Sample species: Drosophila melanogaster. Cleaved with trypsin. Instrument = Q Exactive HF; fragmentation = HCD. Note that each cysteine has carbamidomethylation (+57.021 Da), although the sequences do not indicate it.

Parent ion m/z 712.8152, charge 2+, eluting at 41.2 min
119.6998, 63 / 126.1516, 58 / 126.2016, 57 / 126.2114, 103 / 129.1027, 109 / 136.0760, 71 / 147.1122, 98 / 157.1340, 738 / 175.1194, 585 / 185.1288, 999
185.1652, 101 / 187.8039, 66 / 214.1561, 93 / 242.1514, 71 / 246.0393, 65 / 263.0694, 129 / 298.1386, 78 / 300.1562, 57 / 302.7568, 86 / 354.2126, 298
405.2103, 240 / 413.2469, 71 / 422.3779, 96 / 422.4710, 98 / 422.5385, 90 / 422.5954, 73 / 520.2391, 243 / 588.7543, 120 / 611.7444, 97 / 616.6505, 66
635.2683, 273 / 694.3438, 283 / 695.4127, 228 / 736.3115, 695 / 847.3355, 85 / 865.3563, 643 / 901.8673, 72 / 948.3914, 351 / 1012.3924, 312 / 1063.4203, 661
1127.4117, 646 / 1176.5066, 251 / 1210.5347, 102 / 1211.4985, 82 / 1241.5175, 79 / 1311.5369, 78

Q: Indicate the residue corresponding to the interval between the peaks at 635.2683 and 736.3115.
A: Observed 101.0432, residue mass 101.0477, matched to threonine (T).

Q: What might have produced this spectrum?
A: IALDM[+15.9949]ETDDTER - 99%

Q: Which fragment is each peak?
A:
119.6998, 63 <none> / 126.1516, 58 <none> / 126.2016, 57 <none> / 126.2114, 103 <none> / 129.1027, 109 <none> / 136.0760, 71 <none> / 147.1122, 98 <none> / 157.1340, 738 <a2> / 175.1194, 585 <y1> / 185.1288, 999 <b2>
185.1652, 101 <none> / 187.8039, 66 <none> / 214.1561, 93 <none> / 242.1514, 71 <none> / 246.0393, 65 <none> / 263.0694, 129 <int DM[+15.9949]> / 298.1386, 78 <none> / 300.1562, 57 <int ALD> / 302.7568, 86 <none> / 354.2126, 298 <none>
405.2103, 240 <y3> / 413.2469, 71 <none> / 422.3779, 96 <none> / 422.4710, 98 <none> / 422.5385, 90 <none> / 422.5954, 73 <none> / 520.2391, 243 <y4> / 588.7543, 120 <none> / 611.7444, 97 <y10-H2O²⁺> / 616.6505, 66 <none>
635.2683, 273 <y5> / 694.3438, 283 <none> / 695.4127, 228 <none> / 736.3115, 695 <y6> / 847.3355, 85 <y7-H2O> / 865.3563, 643 <y7> / 901.8673, 72 <none> / 948.3914, 351 <y8-CH4SO> / 1012.3924, 312 <y8> / 1063.4203, 661 <y9-CH4SO>
1127.4117, 646 <y9> / 1176.5066, 251 <y10-CH4SO> / 1210.5347, 102 <none> / 1211.4985, 82 <none> / 1241.5175, 79 <none> / 1311.5369, 78 <y11>

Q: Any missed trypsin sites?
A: Zero missed sites.

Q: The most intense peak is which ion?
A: At m/z 185.1288: b2, corresponding to the first 2 residues (IA), charge 1+.

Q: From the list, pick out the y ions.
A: y1, y3, y4, y5, y6, y7, y8, y9 and y11.